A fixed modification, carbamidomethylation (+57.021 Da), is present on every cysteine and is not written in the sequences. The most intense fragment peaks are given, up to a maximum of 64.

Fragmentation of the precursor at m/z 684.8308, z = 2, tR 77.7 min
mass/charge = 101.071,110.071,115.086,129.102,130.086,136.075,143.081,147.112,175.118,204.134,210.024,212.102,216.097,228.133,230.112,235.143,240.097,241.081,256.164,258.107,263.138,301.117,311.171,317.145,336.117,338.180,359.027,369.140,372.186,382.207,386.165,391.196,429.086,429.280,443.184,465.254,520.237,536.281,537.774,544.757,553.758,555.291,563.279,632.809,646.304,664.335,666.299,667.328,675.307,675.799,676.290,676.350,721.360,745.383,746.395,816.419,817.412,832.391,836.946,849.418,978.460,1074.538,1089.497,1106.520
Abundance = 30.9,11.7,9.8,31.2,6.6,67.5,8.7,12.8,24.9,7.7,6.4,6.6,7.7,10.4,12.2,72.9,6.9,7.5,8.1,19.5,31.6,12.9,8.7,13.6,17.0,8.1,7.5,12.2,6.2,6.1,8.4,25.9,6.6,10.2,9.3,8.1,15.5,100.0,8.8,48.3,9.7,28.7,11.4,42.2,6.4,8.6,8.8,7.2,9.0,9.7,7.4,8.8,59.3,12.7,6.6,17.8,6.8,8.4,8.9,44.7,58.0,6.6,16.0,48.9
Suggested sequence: YVQEQGQPTYR [99%]
Molecular formula: C60H89N17O20
Theoretical neutral mass: 1367.6470 Da
Mass error: +0.1 ppm
Bonds covered: 8 of 10
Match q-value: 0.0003
Measured neutral mass: 1367.647 Da
Residues whose order the peaks leave open: Y1-V2, P8-T9
Peak identities:
y1 +R: 175.118
y2 +Y: 338.180
y4 +PT: 536.281
y5 +Q: 664.335
y6 +G: 721.360
y7 +Q: 849.418
y8 +E: 978.460
y9 +Q: 1106.520
y9++: 553.758
b2 +YV: 263.138
b3 +Q: 391.196
b4 +E: 520.237
y7-NH3: 832.391
y9-NH3: 1089.497
y9-H2O++: 544.757
a2: 235.143
int(VQ): 228.133
int(QE-CO): 230.112
int(QE-H2O): 240.097
int(QE): 258.107
int(QEQ): 386.165
int(QEQG): 443.184
imm Q: 101.071
imm Y: 136.075

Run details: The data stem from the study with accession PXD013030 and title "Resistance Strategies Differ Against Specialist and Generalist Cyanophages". Recorded for this sample: organism: Synechococcus; treatment: cyanophage infection. Cleaved with trypsin. Instrument: Q Exactive, HCD.